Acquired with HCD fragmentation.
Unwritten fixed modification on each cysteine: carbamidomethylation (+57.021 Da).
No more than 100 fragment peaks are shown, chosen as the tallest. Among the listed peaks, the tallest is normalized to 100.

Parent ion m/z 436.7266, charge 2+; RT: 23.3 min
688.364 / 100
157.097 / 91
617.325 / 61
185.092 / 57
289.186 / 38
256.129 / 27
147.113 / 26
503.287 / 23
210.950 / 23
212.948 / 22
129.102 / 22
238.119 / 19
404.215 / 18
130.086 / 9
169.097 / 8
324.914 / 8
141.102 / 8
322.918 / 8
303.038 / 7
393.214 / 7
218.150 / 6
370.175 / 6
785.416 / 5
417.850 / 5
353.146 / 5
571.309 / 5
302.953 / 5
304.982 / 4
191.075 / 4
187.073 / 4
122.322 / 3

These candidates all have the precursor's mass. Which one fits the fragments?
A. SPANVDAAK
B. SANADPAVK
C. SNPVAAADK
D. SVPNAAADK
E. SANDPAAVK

Answer: A

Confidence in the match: very high, 99%
Peak assignments:
- 147.113: y(1)
- 218.150: y(2)
- 289.186: y(3)
- 404.215: y(4)
- 503.287: y(5)
- 617.325: y(6)
- 688.364: y(7)
- 785.416: y(8)
- 393.214: y(8)²⁺
- 185.092: b(2)
- 256.129: b(3)
- 370.175: b(4)
- 129.102: y(1)-H2O
- 130.086: y(1)-NH3
- 238.119: b(3)-H2O
- 353.146: b(4)-NH3
- 157.097: a(2)
- 141.102: internal PA-CO
- 169.097: internal PA
- 187.073: internal DA